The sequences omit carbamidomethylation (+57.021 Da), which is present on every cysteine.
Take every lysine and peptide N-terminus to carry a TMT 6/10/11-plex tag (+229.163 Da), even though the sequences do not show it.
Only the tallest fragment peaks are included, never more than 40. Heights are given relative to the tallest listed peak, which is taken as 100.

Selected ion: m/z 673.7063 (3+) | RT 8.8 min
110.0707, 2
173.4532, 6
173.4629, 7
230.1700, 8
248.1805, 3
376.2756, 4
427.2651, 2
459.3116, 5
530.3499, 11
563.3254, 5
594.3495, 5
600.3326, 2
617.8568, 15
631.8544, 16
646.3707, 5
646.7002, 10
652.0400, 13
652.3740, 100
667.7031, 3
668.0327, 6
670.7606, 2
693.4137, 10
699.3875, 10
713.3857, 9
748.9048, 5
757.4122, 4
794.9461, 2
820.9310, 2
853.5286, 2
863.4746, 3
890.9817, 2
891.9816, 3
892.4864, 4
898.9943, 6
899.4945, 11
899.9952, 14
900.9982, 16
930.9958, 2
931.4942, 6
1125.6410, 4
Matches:
#1 HKETGNHYAM[Oxidation]K, very high, 99%
Mods: oxidation on M10; Molecular formula: C80[13C]12H146N21[15N]3O24S; Theoretical neutral mass: 2018.0976 Da; Precursor error: -0.3 ppm; Matched intensity: 58%; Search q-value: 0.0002; Protein: cAMP-dependent protein kinase catalytic subunit alpha (PRKACA, P17612); Protein positions: 63-73; Observed mass: 2018.097 Da; Stretches of unproven order: H1-E3, T4-N6
Annotation: 110.0707: imm H, 230.1700: tag ion, 376.2756: y1, 427.2651: b3^2+, 459.3116: y2-CH4SO, 530.3499: y3-CH4SO, 563.3254: b6^2+, 594.3495: y3, 631.8544: b7^2+, 652.3740: parent-CH4SO^3+, 667.7031: parent-H2O^3+, 668.0327: parent-NH3^3+, 693.4137: y4-CH4SO, 713.3857: b8^2+, 748.9048: b9^2+, 757.4122: y4, 853.5286: b3, 1125.6410: b6

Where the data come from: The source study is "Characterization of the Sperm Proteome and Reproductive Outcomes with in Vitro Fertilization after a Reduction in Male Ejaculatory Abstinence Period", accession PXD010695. Material from Homo sapiens was analysed. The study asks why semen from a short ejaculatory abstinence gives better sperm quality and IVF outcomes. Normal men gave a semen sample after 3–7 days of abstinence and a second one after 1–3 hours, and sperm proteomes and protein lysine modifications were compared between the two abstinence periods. Conditions of this sample: material: sperm from semen; clinical group: normal. The proteins underwent trypsin digestion. Fragment spectra were generated by HCD and measured on Orbitrap Fusion.